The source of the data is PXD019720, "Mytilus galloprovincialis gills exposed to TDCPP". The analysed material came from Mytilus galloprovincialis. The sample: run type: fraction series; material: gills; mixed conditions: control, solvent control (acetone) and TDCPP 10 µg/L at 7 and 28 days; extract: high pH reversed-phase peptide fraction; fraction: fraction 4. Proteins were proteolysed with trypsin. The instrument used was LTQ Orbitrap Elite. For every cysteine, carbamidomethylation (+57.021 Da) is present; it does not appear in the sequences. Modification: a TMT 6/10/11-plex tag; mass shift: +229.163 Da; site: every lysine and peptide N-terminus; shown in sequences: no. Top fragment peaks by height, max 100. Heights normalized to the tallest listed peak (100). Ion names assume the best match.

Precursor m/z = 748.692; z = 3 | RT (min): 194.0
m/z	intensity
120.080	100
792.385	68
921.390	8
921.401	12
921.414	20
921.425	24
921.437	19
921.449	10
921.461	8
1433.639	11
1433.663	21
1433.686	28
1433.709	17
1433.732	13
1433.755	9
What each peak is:
120.080	immonium F
792.385	b5
921.425	b6
Sequence: GGFWDEFEQLQQM[+15.9949]EVR (prob. 0.60)